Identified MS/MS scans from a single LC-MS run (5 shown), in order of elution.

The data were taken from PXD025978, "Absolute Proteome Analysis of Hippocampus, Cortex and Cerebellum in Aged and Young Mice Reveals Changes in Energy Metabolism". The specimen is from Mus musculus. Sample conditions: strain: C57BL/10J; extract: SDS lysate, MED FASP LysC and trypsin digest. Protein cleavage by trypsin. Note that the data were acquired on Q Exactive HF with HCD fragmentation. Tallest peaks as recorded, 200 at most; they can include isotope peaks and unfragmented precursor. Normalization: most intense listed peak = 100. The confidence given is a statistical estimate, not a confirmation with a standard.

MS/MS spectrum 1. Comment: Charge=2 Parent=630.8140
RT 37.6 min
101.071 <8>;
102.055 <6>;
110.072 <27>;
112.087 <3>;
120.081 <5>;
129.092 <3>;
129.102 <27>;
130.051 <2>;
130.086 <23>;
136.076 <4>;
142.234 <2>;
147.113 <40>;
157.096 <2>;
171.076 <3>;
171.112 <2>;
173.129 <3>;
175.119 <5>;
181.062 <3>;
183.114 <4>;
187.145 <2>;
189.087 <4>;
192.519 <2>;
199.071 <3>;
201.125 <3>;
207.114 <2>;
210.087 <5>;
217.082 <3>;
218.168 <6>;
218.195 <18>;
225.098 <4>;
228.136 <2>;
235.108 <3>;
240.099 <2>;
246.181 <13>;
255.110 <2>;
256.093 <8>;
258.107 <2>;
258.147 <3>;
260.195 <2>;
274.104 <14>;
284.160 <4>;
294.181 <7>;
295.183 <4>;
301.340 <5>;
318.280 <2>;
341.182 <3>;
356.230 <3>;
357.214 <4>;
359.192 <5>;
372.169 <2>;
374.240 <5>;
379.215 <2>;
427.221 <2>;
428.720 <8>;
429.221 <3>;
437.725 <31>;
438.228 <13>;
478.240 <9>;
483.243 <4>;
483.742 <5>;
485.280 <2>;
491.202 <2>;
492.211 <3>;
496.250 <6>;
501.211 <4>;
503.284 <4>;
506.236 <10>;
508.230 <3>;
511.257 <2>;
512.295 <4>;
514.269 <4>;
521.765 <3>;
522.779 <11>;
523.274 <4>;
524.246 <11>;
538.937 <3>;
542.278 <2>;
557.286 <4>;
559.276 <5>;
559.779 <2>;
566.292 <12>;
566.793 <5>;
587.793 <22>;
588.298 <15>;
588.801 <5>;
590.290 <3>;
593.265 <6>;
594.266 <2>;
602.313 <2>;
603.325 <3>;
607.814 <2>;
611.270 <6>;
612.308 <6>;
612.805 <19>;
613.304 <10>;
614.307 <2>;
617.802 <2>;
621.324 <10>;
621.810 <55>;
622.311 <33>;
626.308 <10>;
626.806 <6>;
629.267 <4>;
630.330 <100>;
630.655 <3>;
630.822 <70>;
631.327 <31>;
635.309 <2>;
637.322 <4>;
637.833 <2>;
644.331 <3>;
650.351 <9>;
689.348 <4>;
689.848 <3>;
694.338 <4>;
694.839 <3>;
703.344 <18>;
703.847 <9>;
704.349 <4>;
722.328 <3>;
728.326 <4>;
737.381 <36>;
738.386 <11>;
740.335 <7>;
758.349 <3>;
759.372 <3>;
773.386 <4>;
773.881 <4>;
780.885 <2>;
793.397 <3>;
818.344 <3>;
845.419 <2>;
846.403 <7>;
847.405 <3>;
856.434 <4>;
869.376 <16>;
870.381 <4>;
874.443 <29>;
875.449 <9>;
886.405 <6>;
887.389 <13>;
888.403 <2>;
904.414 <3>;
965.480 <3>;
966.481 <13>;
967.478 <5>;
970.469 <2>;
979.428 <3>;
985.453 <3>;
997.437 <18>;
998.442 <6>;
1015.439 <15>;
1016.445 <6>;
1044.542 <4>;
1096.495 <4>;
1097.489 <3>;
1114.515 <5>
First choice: ESGLHSFEQVK
How sure: 0.99
Mass error: -0.9 ppm; Explained intensity: 50%; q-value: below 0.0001; Protein's organism: Mus musculus; Neutral mass: 1259.613 Da
Peak annotations: 147.113 y1, 246.181 y2, 374.240 y3, 503.284 y4, 650.351 y5, 737.381 y6, 874.443 y7, 437.725 y7^2+, 1044.542 y9, 522.779 y9^2+, 566.292 y10^2+, 217.082 b2, 274.104 b3, 524.246 b5, 758.349 b7, 887.389 b8, 1015.439 b9, 508.230 b9^2+, 1114.515 b10, 129.102 y1-H2O, 130.086 y1-NH3, 356.230 y3-H2O, 357.214 y3-NH3, 856.434 y7-H2O, 428.720 y7-H2O^2+, 514.269 y9-NH3^2+, 557.286 y10-H2O^2+, 199.071 b2-H2O, 256.093 b3-H2O, 506.236 b5-H2O, 593.265 b6-H2O, 740.335 b7-H2O, 869.376 b8-H2O, 997.437 b9-H2O, 102.055 a1, 189.087 a2, 496.250 a5, 621.810 precursor-H2O^2+, 171.112 int(GL), 207.114 int(SF-CO), 225.098 int(HS), 228.136 int(QV), 235.108 int(SF), 240.099 int(EQ-H2O), 258.107 int(EQ), 258.147 int(SGL), 372.169 int(HSF), 492.211 int(SFEQ), 501.211 int(HSFE), 101.071 immonium Q, 110.072 immonium H, 120.081 immonium F, 429.221 y7-H2O^2+ isotope, 438.228 y7^2+ isotope, 566.793 y10^2+ isotope, 594.266 b6-H2O isotope, 622.311 precursor-H2O^2+ isotope, 738.386 y6 isotope, 870.381 b8-H2O isotope, 875.449 y7 isotope, 998.442 b9-H2O isotope, 1016.445 b9 isotope

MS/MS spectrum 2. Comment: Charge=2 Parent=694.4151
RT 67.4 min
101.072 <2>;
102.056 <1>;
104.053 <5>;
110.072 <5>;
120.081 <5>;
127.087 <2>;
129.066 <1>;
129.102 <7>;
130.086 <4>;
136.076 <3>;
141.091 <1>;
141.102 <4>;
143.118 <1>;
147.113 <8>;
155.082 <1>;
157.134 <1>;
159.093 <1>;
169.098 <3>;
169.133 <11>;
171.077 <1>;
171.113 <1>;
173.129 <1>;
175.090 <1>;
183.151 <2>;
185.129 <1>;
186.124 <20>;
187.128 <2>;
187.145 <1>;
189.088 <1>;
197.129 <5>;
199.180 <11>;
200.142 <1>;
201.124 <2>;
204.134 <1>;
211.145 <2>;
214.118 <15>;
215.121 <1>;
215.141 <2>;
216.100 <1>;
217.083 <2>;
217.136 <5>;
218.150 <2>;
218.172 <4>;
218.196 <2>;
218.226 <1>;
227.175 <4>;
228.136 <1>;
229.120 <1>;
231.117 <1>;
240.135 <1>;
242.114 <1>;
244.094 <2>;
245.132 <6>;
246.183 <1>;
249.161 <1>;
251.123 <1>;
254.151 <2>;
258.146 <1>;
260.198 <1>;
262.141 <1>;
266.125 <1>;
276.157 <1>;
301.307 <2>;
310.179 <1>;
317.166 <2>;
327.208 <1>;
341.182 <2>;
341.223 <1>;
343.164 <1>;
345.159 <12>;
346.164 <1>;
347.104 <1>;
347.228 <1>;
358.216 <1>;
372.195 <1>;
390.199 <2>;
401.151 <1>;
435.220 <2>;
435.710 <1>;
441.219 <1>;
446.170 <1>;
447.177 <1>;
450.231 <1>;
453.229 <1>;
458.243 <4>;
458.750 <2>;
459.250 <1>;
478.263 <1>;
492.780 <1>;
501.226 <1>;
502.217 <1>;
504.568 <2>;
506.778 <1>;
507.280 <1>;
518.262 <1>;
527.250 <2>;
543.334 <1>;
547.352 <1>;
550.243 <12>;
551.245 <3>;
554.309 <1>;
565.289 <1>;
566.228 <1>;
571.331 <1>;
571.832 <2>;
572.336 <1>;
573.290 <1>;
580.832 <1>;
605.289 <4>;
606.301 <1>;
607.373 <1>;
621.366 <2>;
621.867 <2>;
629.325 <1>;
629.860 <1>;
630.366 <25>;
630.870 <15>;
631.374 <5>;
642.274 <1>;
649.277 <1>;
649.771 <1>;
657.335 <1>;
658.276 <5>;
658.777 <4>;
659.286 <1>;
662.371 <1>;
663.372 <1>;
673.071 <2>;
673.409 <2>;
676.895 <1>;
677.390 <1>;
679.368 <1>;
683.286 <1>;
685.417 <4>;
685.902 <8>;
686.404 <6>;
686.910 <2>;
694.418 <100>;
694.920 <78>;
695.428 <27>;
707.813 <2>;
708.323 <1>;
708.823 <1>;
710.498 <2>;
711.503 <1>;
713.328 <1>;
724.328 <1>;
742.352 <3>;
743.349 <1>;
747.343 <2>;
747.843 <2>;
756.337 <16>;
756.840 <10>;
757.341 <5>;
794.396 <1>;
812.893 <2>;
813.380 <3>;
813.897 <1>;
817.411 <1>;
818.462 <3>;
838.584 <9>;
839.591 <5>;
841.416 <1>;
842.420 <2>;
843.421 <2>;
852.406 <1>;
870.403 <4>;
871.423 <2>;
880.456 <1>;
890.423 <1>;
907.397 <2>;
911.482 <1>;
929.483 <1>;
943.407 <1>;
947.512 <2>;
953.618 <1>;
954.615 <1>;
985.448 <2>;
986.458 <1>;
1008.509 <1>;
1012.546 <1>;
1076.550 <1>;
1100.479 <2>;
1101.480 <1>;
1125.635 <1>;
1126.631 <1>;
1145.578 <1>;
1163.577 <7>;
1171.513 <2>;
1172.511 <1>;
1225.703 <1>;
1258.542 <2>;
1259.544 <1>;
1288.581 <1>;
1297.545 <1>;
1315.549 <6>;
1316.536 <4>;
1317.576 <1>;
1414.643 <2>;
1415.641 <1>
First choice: FMRDPIRILVK
How sure: 0.90
Mass error: -0.9 ppm; Explained intensity: 44%; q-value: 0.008; Neutral mass: 1386.816 Da
Peak annotations: 147.113 y1, 246.183 y2, 838.584 y7, 953.618 y8, 435.220 b3, 550.243 b4, 571.832 b9^2+, 621.366 b10^2+, 129.102 y1-H2O, 130.086 y1-NH3, 450.231 b7-NH3^2+, 1012.546 b8-NH3, 506.778 b8-NH3^2+, 1125.635 b9-NH3, 251.123 a2, 685.417 precursor-H2O^2+, 685.902 precursor-NH3^2+, 694.418 precursor^2+, 104.053 immonium M, 120.081 immonium F, 507.280 b8-NH3^2+ isotope, 551.245 b4 isotope, 572.336 b9^2+ isotope, 621.867 b10^2+ isotope, 686.404 precursor-NH3^2+ isotope, 686.910 precursor-NH3^2+ 2nd isotope, 694.920 precursor^2+ isotope, 695.428 precursor^2+ 2nd isotope, 839.591 y7 isotope, 954.615 y8 isotope, 1126.631 b9-NH3 isotope
Likely interfering peptide: NVMLLPVGSADDGAHSQNEK (3+), giving 214.118 b2, 276.157 y2, 345.159 b3, 390.199 y3, 458.243 b4, 518.262 y4, 571.331 b5, 605.289 y5, 742.352 y6, 1258.542 y12, 1315.549 y13

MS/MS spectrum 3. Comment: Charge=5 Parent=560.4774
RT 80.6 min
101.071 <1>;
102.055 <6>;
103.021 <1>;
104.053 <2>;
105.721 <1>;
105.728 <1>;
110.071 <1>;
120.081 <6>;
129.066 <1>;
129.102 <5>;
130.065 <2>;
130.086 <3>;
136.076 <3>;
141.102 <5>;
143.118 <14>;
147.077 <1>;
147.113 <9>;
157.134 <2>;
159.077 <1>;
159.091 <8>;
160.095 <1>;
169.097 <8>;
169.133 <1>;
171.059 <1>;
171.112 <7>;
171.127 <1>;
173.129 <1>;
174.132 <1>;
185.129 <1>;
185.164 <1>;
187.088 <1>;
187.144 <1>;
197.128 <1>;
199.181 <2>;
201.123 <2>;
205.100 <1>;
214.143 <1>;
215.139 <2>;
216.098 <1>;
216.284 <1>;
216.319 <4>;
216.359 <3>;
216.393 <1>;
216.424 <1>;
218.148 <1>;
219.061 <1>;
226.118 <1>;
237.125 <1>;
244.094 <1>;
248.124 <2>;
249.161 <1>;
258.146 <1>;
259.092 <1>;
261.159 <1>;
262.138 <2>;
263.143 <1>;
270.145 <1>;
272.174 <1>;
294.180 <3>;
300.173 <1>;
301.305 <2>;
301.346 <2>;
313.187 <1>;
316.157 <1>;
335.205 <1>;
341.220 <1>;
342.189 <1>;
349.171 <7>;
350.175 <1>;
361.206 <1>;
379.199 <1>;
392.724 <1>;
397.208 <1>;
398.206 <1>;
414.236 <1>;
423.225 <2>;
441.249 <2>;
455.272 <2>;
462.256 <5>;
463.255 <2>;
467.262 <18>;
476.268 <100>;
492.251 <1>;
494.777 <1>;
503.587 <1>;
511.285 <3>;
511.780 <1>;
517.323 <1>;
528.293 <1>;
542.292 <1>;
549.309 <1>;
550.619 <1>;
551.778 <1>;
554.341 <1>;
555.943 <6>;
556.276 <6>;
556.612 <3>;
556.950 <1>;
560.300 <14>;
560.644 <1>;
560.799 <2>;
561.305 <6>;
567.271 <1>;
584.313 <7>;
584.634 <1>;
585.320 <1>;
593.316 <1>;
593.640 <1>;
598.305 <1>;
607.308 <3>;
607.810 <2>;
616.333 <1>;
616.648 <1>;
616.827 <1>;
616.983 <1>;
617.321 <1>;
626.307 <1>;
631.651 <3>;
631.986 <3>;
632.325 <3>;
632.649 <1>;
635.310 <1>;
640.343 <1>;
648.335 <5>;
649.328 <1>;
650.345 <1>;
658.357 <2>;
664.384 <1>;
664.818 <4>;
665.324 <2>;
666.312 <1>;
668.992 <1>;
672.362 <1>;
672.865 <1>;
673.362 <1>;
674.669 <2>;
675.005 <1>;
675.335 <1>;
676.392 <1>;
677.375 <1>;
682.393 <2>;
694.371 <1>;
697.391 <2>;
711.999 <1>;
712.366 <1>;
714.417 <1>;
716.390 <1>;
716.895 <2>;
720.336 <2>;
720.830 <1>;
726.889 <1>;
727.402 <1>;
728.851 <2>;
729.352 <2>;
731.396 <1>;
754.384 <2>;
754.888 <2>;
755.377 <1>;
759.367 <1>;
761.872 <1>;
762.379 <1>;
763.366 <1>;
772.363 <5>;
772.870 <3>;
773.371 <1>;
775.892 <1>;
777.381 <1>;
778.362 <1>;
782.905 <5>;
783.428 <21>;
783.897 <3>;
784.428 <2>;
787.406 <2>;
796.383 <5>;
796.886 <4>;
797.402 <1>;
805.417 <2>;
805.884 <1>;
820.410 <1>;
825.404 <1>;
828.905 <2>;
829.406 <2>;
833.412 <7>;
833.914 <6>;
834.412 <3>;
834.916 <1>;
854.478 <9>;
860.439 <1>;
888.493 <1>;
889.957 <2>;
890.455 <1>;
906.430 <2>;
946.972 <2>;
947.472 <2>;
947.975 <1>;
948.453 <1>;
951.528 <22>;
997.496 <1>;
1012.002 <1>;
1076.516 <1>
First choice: TGEVMRILPRMHEDINEEWISDK
How sure: 0.90
Mass error: -0.8 ppm; Explained intensity: 22%; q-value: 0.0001; Protein's organism: Mus musculus; Neutral mass: 2797.351 Da
Peak annotations: 147.113 y1, 262.138 y2, 349.171 y3, 462.256 y4, 648.335 y5, 777.381 y6, 906.430 y7, 567.271 y9^2+, 159.077 b2, 787.406 b7, 775.892 b13^2+, 833.412 b14^2+, 555.943 b14^3+, 889.957 b15^2+, 593.640 b15^3+, 946.972 b16^2+, 631.651 b16^3+, 674.669 b17^3+, 129.102 y1-H2O, 130.086 y1-NH3, 316.157 y5-NH3^2+, 759.367 y6-H2O, 102.055 immonium E, 104.053 immonium M, 110.071 immonium H, 159.091 immonium W, 160.095 immonium W isotope, 263.143 y2 isotope, 350.175 y3 isotope, 463.255 y4 isotope, 556.276 b14^3+ isotope, 556.612 b14^3+ 2nd isotope, 556.950 b14^3+ 3rd isotope, 631.986 b16^3+ isotope, 632.325 b16^3+ 2nd isotope, 675.005 b17^3+ isotope, 675.335 b17^3+ 2nd isotope, 833.914 b14^2+ isotope, 834.412 b14^2+ 2nd isotope, 834.916 b14^2+ 3rd isotope, 890.455 b15^2+ isotope, 947.472 b16^2+ isotope, 947.975 b16^2+ 2nd isotope
Likely interfering peptide: AVPATQIFFK (2+), giving 171.112 b2, 294.180 y2, 441.249 y3, 682.393 y5, 854.478 y7, 951.528 y8

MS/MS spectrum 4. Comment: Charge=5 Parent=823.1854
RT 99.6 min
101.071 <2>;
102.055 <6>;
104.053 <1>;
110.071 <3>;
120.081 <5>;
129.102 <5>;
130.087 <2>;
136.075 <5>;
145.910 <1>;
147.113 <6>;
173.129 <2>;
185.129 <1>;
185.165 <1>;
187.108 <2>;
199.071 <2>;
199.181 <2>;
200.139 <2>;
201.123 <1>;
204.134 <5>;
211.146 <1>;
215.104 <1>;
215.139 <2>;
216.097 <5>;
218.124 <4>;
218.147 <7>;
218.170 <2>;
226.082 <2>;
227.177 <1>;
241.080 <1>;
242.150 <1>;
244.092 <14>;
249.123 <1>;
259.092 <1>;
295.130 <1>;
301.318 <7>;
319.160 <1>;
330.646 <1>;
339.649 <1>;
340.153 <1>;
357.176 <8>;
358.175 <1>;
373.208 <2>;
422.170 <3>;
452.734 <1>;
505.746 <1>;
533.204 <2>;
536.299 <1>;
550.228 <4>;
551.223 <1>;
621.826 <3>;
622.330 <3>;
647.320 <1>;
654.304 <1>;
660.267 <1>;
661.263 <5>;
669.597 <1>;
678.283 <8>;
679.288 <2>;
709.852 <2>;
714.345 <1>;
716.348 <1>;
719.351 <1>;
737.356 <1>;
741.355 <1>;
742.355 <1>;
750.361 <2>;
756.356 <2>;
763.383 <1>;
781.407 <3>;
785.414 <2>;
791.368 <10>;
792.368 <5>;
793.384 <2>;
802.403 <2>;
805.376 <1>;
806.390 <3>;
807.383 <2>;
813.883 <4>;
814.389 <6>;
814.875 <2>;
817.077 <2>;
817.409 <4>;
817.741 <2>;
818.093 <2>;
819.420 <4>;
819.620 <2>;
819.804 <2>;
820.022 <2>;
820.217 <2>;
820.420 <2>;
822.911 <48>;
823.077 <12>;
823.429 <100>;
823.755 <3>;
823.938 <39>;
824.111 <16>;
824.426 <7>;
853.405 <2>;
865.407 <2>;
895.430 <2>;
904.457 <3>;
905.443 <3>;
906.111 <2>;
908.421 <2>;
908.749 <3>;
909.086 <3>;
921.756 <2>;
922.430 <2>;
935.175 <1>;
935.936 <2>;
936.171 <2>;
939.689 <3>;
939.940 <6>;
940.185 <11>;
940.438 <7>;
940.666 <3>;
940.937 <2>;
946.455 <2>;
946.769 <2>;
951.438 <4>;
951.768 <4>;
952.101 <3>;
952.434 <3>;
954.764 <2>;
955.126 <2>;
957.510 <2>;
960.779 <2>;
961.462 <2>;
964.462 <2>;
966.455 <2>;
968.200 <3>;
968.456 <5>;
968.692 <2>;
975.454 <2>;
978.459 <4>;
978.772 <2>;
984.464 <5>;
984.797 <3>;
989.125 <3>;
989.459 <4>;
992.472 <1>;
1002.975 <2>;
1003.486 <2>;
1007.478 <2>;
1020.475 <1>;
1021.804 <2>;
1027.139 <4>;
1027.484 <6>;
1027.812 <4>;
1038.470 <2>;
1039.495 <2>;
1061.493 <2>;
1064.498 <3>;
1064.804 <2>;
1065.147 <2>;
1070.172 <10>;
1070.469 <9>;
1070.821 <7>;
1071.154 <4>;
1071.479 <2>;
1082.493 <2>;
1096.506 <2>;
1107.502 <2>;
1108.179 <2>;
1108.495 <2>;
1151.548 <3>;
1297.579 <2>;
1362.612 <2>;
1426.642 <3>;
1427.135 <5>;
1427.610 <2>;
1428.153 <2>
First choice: NEIPNSHILDQYRNASNPLAHYDDTAEEILQQCDGK
How sure: 0.90
Mass error: -1.7 ppm; Explained intensity: 20%; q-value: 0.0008; Protein's organism: Mus musculus; Neutral mass: 4110.891 Da
Peak annotations: 147.113 y1, 204.134 y2, 319.160 y3, 422.170 y4, 550.228 y5, 678.283 y6, 339.649 y6^2+, 791.368 y7, 904.457 y8, 452.734 y8^2+, 1107.502 y29^3+, 244.092 b2, 357.176 b3, 905.443 b8, 1027.139 b27^3+, 1070.172 b28^3+, 129.102 y1-H2O, 130.087 y1-NH3, 187.108 y2-NH3, 533.204 y5-NH3, 660.267 y6-H2O, 661.263 y6-NH3, 330.646 y6-H2O^2+, 1064.498 y19-H2O^2+, 226.082 b2-H2O, 975.454 b17-NH3^2+, 216.097 a2, 101.071 immonium Q, 102.055 immonium E, 110.071 immonium H, 136.075 immonium Y, 679.288 y6 isotope, 792.368 y7 isotope

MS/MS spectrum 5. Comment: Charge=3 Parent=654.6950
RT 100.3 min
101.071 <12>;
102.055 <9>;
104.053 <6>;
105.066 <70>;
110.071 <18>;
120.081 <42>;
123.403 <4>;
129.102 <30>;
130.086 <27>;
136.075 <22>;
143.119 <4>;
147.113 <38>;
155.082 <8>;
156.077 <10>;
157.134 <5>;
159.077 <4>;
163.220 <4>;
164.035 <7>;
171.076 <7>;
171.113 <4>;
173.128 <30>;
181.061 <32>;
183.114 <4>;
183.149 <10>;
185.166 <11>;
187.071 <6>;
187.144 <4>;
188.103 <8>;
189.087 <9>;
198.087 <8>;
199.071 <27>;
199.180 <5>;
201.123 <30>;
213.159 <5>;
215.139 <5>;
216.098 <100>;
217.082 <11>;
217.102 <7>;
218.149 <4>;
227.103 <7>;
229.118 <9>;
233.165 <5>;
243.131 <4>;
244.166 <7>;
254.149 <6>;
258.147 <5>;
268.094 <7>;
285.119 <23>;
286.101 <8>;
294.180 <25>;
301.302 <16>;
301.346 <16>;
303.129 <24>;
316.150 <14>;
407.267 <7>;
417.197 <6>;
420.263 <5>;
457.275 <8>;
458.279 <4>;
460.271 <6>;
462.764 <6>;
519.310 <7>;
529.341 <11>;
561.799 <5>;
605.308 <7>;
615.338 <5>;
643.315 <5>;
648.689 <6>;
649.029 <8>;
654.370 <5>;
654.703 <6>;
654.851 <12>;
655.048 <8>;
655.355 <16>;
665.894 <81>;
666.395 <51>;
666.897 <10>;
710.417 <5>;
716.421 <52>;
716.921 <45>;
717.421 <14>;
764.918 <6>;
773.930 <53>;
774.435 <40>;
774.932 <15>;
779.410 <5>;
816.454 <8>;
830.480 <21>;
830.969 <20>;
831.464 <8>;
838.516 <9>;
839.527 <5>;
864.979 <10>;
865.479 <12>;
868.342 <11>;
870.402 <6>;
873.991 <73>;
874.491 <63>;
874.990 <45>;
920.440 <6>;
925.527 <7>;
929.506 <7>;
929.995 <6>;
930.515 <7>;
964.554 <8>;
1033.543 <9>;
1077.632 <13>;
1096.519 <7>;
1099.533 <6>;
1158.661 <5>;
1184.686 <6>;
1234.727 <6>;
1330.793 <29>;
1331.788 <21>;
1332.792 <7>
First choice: SQSIDTPGVISRVSQLFK
How sure: 0.99
Mass error: +2.5 ppm; Explained intensity: 68%; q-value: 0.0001; Protein's organism: Mus musculus; Neutral mass: 1961.063 Da
Peak annotations: 147.113 y1, 294.180 y2, 407.267 y3, 964.554 y8, 1077.632 y9, 1330.793 y12, 665.894 y12^2+, 716.421 y13^2+, 773.930 y14^2+, 830.480 y15^2+, 873.991 y16^2+, 216.098 b2, 303.129 b3, 129.102 y1-H2O, 130.086 y1-NH3, 764.918 y14-H2O^2+, 864.979 y16-H2O^2+, 865.479 y16-NH3^2+, 929.506 y17-NH3^2+, 198.087 b2-H2O, 199.071 b2-NH3, 285.119 b3-H2O, 286.101 b3-NH3, 188.103 a2, 648.689 precursor-H2O^3+, 649.029 precursor-NH3^3+, 155.082 int(PG), 173.128 int(SI-CO), 183.114 int(SI-H2O), 185.166 int(VI-CO), 189.087 int(DT-CO), 201.123 int(SI), 213.159 int(VI), 217.082 int(DT), 229.118 int(ID), 254.149 int(PGV), 316.150 int(SID), 417.197 int(SIDT), 101.071 immonium Q, 120.081 immonium F, 217.102 b2 isotope, 666.395 y12^2+ isotope, 666.897 y12^2+ 2nd isotope, 716.921 y13^2+ isotope, 717.421 y13^2+ 2nd isotope, 774.435 y14^2+ isotope, 774.932 y14^2+ 2nd isotope, 874.491 y16^2+ isotope, 874.990 y16^2+ 2nd isotope, 1331.788 y12 isotope, 1332.792 y12 2nd isotope